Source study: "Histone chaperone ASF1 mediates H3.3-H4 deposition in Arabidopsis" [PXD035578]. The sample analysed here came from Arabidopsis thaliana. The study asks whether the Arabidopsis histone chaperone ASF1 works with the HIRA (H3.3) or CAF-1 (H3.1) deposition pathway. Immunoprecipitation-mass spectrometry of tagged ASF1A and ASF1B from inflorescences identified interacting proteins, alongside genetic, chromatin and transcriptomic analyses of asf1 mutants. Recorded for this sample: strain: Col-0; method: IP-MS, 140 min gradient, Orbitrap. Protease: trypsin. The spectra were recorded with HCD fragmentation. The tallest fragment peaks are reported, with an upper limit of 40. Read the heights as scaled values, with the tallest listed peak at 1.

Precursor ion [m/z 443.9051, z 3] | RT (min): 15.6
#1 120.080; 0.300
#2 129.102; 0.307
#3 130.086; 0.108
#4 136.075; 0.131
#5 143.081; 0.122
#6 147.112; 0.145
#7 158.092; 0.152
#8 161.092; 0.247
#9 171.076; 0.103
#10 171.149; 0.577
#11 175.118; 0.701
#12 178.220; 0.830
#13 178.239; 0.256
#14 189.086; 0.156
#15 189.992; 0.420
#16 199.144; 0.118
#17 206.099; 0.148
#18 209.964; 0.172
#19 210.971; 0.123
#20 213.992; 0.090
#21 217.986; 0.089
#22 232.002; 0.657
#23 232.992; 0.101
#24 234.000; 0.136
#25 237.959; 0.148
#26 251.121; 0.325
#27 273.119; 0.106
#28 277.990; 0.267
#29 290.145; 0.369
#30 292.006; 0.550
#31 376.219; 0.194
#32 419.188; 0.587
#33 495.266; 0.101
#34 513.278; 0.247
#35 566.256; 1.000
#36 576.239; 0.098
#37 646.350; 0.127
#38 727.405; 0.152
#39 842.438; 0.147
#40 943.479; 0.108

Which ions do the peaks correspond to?
mz,ion
147.112,y1
376.219,y4
513.278,y5
727.405,y7
842.438,y8
943.479,y9
199.144,b2
129.102,y1-18
130.086,y1-17
495.266,y5-18
171.149,a2

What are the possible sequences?
VVTSTDTIHTGAK
Certainty: almost certain

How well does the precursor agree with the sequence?
Theoretical m/z = 443.9051, thus error = -0.1 ppm.

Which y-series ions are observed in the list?
y1, y4, y5, y7, y8 and y9.